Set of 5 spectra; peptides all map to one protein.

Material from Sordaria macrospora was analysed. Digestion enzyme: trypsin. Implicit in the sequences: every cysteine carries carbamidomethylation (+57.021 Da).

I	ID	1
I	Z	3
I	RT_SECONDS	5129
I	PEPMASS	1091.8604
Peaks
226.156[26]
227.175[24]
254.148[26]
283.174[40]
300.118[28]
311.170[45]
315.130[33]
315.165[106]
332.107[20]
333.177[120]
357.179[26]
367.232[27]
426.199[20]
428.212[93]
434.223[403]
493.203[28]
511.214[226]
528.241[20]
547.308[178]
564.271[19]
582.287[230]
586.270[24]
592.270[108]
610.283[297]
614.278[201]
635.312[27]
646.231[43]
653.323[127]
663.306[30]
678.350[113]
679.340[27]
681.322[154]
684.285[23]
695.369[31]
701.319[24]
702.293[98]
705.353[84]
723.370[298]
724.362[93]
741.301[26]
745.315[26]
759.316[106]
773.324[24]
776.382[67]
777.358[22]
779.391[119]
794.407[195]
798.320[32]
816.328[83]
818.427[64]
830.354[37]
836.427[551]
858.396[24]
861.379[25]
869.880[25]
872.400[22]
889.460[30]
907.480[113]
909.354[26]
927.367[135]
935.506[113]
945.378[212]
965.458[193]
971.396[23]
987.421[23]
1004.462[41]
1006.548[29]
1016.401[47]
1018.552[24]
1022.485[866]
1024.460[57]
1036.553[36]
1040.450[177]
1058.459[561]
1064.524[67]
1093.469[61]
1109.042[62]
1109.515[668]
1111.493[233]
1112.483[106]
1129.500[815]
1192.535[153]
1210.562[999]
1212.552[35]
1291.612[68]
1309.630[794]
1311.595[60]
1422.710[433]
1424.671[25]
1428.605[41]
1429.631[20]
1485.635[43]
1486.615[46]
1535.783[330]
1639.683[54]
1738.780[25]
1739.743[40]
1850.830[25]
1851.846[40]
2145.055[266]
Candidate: ADLGAGESDEIAPSDGPGVLIVTSGEGTMLTEGK
Posterior probability: 0.99
Matched peaks: 227.175 internal LI, 254.148 internal PGV, 300.118 internal PSD, 311.170 internal GPGV, 315.130 internal GAGE, 315.165 y3-H2O, 332.107 internal ESD, 333.177 y3, 357.179 b4, 367.232 internal PGVL, 428.212 b5, 434.223 y4, 511.214 internal PSDGPG, 547.308 y5, 614.278 b7, 678.350 y6, 701.319 b8, 779.391 y7, 798.320 b9-H2O, 816.328 b9, 836.427 y8, 927.367 b10-H2O, 945.378 b10, 965.458 y9, 1004.462 y10-H2O, 1022.485 y10, 1040.450 b11-H2O, 1058.459 b11, 1064.524 y22-NH3^2+, 1109.515 y11, 1111.493 b12-H2O, 1129.500 b12, 1192.535 y12-H2O, 1210.562 y12, 1291.612 y13-H2O, 1309.630 y13, 1422.710 y14, 1428.605 b15, 1485.635 b16, 1535.783 y15, 1639.683 b18, 1738.780 b19, 1851.846 b20, 2145.055 y22

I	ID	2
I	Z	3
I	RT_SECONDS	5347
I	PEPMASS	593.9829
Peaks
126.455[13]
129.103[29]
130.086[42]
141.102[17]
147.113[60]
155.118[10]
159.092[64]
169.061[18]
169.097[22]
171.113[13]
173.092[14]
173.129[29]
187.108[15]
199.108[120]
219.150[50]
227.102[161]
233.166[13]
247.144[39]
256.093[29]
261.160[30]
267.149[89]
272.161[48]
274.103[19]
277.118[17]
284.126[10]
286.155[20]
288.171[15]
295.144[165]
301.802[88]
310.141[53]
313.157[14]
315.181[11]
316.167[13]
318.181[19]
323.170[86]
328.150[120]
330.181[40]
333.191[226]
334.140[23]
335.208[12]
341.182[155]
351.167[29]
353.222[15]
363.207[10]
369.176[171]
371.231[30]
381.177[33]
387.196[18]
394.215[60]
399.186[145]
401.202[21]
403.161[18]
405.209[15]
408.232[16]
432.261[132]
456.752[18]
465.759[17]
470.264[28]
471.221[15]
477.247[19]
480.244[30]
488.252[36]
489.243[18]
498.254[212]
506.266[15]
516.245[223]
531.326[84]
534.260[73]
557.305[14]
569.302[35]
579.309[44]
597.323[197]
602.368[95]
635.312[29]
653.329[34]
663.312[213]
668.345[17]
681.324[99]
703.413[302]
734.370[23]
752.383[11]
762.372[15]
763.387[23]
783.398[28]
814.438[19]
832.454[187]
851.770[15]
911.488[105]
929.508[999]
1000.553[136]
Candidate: EGSIFFVAPETAVVWK
Posterior probability: 0.99
Matched peaks: 129.103 y1-H2O, 130.086 y1-NH3, 141.102 internal AP-CO, 147.113 y1, 159.092 immonium W, 169.061 b2-H2O, 169.097 internal AP, 171.113 internal VA, 173.092 internal TA, 199.108 internal PE-CO, 219.150 internal FV-CO, 227.102 internal PE, 233.166 internal IF-CO, 247.144 internal FV, 256.093 b3-H2O, 261.160 internal IF, 267.149 internal FF-CO, 272.161 internal TAV, 274.103 b3, 286.155 internal VW, 295.144 internal FF, 310.141 internal PET-H2O, 315.181 y2-H2O, 316.167 y2-NH3, 318.181 internal FVA, 328.150 internal PET, 333.191 y2, 369.176 b4-H2O, 371.231 internal TAVV, 394.215 internal FFV, 399.186 internal APET, 401.202 internal ETAV, 432.261 y3, 498.254 internal PETAV, 516.245 b5-H2O, 531.326 y4, 534.260 b5, 597.323 internal PETAVV, 602.368 y5, 653.329 a6, 663.312 b6-H2O, 681.324 b6, 703.413 y6, 762.372 b7-H2O, 814.438 y7-H2O, 832.454 y7, 911.488 y8-H2O, 929.508 y8, 1000.553 y9

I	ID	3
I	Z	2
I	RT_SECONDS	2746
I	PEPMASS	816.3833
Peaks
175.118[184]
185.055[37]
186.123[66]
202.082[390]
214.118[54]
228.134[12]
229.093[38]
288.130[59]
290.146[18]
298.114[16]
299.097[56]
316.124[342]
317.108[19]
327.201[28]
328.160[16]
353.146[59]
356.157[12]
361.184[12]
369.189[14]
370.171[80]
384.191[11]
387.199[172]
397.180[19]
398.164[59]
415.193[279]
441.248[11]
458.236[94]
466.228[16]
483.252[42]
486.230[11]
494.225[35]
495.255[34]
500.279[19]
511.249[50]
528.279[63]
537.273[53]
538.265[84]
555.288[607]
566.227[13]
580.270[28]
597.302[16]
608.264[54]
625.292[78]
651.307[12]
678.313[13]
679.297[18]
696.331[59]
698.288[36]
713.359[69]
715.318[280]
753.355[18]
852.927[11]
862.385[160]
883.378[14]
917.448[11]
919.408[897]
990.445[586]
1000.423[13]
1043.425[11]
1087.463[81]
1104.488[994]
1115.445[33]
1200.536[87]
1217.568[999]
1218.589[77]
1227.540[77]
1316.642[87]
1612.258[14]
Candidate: SNNVLNAGFCPPADR
Posterior probability: 0.99
Matched peaks: 175.118 y1, 185.055 b2-NH3, 186.123 internal NV-CO, 202.082 b2, 214.118 internal NV, 228.134 internal LN, 229.093 internal NN, 288.130 a3, 290.146 y2, 298.114 b3-H2O, 299.097 b3-NH3, 316.124 b3, 327.201 internal NVL, 328.160 internal NNV, 361.184 y3, 387.199 a4, 397.180 b4-H2O, 398.164 b4-NH3, 415.193 b4, 441.248 internal NNVL, 458.236 y4, 500.279 a5, 511.249 b5-NH3, 528.279 b5, 537.273 y5-H2O, 538.265 y5-NH3, 555.288 y5, 625.292 b6-NH3, 696.331 b7-NH3, 698.288 y6-NH3, 713.359 b7, 715.318 y6, 753.355 b8-NH3, 862.385 y7, 917.448 b9, 919.408 y8, 990.445 y9, 1087.463 y10-NH3, 1104.488 y10, 1200.536 y11-NH3, 1217.568 y11, 1316.642 y12

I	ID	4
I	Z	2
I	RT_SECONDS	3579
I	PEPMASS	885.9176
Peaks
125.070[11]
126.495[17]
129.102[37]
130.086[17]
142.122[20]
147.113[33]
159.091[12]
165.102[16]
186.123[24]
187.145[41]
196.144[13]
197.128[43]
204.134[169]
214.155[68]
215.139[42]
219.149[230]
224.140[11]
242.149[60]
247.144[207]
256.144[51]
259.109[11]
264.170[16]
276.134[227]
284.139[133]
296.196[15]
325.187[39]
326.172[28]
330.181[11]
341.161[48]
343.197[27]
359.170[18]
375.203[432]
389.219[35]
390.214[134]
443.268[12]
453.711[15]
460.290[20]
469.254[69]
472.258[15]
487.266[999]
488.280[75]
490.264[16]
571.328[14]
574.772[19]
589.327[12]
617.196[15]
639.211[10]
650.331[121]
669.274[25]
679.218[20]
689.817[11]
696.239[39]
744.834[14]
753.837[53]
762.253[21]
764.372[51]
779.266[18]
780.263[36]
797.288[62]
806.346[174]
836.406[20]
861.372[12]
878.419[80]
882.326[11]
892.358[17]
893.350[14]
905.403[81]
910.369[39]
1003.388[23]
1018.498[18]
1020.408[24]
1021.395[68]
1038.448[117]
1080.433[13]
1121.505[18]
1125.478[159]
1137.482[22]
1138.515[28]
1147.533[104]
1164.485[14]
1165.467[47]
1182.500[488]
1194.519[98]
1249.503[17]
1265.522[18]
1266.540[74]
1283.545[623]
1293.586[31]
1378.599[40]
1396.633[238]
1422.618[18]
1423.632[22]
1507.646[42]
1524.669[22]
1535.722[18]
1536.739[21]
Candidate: VFQLTGSCNNYPWGK
Posterior probability: 0.99
Matched peaks: 129.102 y1-H2O, 130.086 y1-NH3, 147.113 y1, 159.091 immonium W, 186.123 y2-H2O, 187.145 internal LT-CO, 197.128 internal LT-H2O, 204.134 y2, 214.155 internal QL-CO, 215.139 internal LT, 219.149 a2, 242.149 internal QL, 247.144 b2, 256.144 internal PW-CO, 276.134 internal FQ, 284.139 internal PW, 325.187 internal QLT-H2O, 341.161 internal PWG, 343.197 internal QLT, 375.203 b3, 389.219 internal FQL, 390.214 y3, 469.254 y4-H2O, 487.266 y4, 490.264 internal FQLT, 571.328 b5-H2O, 650.331 y5, 689.817 y12-H2O^2+, 753.837 y13-H2O^2+, 764.372 y6, 878.419 y7, 1038.448 y8, 1121.505 b10, 1125.478 y9, 1164.485 y10-H2O, 1165.467 y10-NH3, 1182.500 y10, 1283.545 y11, 1396.633 y12

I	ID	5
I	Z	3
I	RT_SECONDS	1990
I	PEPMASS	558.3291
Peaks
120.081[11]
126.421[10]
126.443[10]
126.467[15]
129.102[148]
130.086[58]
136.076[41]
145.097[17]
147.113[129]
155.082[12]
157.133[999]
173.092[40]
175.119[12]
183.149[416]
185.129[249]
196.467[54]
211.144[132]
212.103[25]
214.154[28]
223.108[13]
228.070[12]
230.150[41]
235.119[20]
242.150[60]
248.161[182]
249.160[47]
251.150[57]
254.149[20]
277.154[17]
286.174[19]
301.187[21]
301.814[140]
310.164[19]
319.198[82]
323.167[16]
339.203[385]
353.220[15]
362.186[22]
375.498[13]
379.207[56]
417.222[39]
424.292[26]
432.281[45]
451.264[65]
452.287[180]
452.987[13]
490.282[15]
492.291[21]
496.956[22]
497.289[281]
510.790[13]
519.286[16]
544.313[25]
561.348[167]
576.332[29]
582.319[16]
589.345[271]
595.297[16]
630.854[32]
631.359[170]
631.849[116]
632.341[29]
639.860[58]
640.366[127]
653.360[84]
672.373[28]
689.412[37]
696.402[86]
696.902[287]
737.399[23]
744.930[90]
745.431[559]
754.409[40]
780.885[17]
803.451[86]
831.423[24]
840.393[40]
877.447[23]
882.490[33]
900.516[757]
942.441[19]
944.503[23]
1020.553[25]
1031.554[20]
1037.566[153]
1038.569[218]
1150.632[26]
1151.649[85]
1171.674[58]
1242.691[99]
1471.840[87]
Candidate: ALPLQIHPNKELATK
Posterior probability: 0.99
Matched peaks: 129.102 y1-H2O, 130.086 y1-NH3, 145.097 internal AT-CO, 147.113 y1, 155.082 internal AT-H2O, 157.133 a2, 173.092 internal AT, 183.149 internal LP-CO, 185.129 b2, 211.144 internal LP, 212.103 internal PN, 214.154 internal LQ-CO, 230.150 y2-H2O, 235.119 internal HP, 242.150 internal LQ, 248.161 y2, 251.150 internal IH, 286.174 internal LAT, 301.187 y3-H2O, 319.198 y3, 339.203 internal PLQ, 379.207 internal QIH, 432.281 y4, 452.287 internal LPLQ, 492.291 internal LQIH, 496.956 y13^3+, 519.286 y9^2+, 582.319 internal PNKEL, 589.345 internal PLQIH, 630.854 y11-H2O^2+, 631.359 y11-NH3^2+, 639.860 y11^2+, 653.360 internal PNKELA, 689.412 y6, 696.402 y12^2+, 744.930 y13^2+, 803.451 y7, 882.490 y8-H2O, 900.516 y8, 1020.553 y9-NH3, 1037.566 y9, 1471.840 y13-NH3

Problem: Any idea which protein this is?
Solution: Mannose-6-phosphate isomerase (SMACR_09165, A0A8S8ZWY9).

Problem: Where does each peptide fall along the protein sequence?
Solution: VFQLTGSCNNYPWGK (9-23), ALPLQIHPNKELATK (107-121), SNNVLNAGFCPPADR (279-293), ADLGAGESDEIAPSDGPGVLIVTSGEGTMLTEGK (343-376), EGSIFFVAPETAVVWK (382-397).

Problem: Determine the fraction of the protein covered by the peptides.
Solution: 23% of the sequence (95 out of 409 residues).